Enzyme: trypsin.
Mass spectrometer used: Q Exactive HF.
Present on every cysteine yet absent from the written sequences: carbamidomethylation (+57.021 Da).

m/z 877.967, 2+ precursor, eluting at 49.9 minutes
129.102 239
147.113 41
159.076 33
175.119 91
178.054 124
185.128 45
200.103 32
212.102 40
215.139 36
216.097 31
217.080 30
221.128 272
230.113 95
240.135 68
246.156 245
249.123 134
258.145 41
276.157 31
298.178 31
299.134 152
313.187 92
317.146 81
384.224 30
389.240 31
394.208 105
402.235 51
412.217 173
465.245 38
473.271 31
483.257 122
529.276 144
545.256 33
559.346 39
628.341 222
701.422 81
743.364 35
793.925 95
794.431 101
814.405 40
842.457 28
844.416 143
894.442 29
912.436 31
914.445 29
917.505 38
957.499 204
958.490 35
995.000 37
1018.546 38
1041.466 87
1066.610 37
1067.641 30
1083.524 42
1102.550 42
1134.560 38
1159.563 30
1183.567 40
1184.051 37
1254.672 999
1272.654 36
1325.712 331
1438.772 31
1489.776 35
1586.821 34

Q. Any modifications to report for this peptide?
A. No, none.

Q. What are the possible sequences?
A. TGASIAPTVLTDVPADAR
How sure: 99%

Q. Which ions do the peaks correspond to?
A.
159.076,b2
175.119,y1
185.128,internal IA
212.102,b3-H2O
215.139,internal LT
216.097,internal GAS
217.080,internal TD
230.113,b3
246.156,y2
298.178,internal PTV
299.134,b4-H2O
317.146,b4
412.217,b5-H2O
483.257,b6-H2O
529.276,y5
628.341,y6
743.364,y7
844.416,y8
957.499,y9
1254.672,y12
1325.712,y13

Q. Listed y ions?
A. y1, y2, y5, y6, y7, y8, y9, y12 and y13.

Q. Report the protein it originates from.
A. Succinate-semialdehyde dehydrogenase I, NADP-dependent (FRAAL6082, Q0RCW8), residues 358 to 375.

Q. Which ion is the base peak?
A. You are looking at y12 at m/z 1254.672, which corresponds to the last 12 residues (PTVLTDVPADAR), charge 1+.